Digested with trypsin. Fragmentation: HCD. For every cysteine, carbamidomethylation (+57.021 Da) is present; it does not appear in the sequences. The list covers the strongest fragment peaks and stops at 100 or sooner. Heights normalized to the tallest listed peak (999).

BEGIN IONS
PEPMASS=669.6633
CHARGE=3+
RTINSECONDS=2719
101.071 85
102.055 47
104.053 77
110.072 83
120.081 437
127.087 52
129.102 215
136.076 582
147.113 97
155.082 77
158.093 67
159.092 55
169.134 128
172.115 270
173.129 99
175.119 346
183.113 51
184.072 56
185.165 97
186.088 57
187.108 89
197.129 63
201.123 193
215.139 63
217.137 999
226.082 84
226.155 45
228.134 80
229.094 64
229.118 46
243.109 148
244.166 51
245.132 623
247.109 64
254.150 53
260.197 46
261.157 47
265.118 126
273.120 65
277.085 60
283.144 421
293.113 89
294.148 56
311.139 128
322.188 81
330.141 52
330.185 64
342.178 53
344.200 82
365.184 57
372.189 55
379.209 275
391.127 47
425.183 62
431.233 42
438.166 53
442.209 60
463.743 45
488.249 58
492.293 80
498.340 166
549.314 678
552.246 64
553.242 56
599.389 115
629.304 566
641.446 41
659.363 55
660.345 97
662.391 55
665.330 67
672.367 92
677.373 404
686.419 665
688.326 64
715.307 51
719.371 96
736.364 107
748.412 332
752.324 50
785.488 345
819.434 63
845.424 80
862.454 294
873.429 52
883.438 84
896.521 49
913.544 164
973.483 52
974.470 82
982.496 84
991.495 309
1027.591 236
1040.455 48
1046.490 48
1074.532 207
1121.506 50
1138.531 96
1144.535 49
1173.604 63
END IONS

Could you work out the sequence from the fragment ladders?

The neutral mass calculated from the precursor m/z 669.6633 and charge 3+ is 2005.968 Da.

y series, C-terminal residue first, counted from water plus a proton (19.018):
y1 175.119: +156.101 = R
y2 322.188: +147.069 = F
y3 379.209: +57.021 = G
y4 492.293: +113.084 = L/I
y5 549.314: +57.021 = G
y6 677.373: +128.059 = Q
y7 748.412: +71.039 = A
y8 862.454: +114.042 = N
y9 991.495: +129.041 = E
y10 1138.531: +147.036 = M(+15.99)
Subtracting the last y ion from MH+: 868.44 = an open gap

b-ion series, N-terminus onward, starting at 1.007 (a proton):
b2 245.132: +244.125 = possibly F + P, or L/I + M
b3 344.200: +99.068 = V
b4 431.233: +87.033 = S
b5 488.249: +57.016 = G

Across the two ladders, b 488.249 to the complement of y 1138.531: 381.20 = an open gap

Sequence with mass gaps: [gap 244.125]VSG[gap 381.20]M[Oxidation]ENAQGLGFR. I and L are not distinguished.

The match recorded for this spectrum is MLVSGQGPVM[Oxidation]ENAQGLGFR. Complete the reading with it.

244.125: ML, 244.125 by calculation
381.20: QGPV, 381.201 by calculation
Peptide mass: 2005.971 Da (calculated).

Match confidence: 99%
Peak annotations: Q immonium at 101.07; E immonium at 102.06; M immonium at 104.05; F immonium at 120.08; int. GP-CO at 127.09; int. GP at 155.08; y1-NH3 at 158.09; int. PV-CO at 169.13; y1 at 175.12; int. GQ at 186.09; int. VS at 187.11; int. PV at 197.13; a2 at 217.14; int. GLG at 228.13; int. GQG at 243.11; b2 at 245.13; int. GPV at 254.15; int. SGQ at 273.12; int. M[Oxidation]E at 277.09; y2 at 322.19; int. SGQG at 330.14; b3 at 344.20; int. VSGQ at 372.19; y3 at 379.21; int. M[Oxidation]EN at 391.13; b4 at 431.23; b5 at 488.25; y4 at 492.29; y5 at 549.31; y6-NH3 at 660.35; y6 at 677.37; y7 at 748.41; y8-NH3 at 845.42; y8 at 862.45; y9-H2O at 973.48; y9-NH3 at 974.47; y9 at 991.50; y10-CH4SO at 1074.53; y10-NH3 at 1121.51; y10 at 1138.53; y11-CH4SO at 1173.60
Likely also present: FYNQVSTPLLR (2+, m/z 669.36): b2 at 311.14; b3 at 425.18; y4 at 498.34; b4 at 553.24; y5 at 599.39; y6 at 686.42; y7 at 785.49; y8 at 913.54; y9 at 1027.59